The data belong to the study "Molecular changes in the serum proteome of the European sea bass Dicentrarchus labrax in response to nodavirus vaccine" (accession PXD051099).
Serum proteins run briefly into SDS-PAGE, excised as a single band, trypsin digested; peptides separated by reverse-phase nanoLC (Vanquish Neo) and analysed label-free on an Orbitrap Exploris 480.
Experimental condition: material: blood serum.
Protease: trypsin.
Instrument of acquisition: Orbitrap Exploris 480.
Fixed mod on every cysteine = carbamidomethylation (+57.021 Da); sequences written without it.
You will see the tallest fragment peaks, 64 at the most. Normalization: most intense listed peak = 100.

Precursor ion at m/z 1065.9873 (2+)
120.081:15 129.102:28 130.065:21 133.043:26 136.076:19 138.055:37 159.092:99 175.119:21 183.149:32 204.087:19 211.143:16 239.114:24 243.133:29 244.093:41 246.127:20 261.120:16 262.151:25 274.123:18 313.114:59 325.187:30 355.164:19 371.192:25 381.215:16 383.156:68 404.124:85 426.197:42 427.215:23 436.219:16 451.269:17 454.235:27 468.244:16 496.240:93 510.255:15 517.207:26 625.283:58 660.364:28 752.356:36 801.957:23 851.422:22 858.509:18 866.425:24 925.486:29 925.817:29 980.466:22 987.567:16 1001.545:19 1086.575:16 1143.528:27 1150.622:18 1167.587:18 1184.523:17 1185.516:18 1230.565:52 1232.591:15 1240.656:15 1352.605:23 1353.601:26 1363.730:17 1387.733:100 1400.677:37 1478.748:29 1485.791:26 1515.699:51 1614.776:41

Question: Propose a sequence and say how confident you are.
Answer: DQCIVDGLSYEVNQEFSK [almost certain]

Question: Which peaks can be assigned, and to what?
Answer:
381.215: y3+
510.255: y4+
752.356: y6+
851.422: y7+
980.466: y8+
1143.528: y9+
1230.565: y10+
1400.677: y12+
1515.699: y13+
1614.776: y14+
244.093: b2+
404.124: b3+
517.207: b4+
129.102: y1-H2O+
120.081: F immonium
133.043: C(cam) immonium
136.076: Y immonium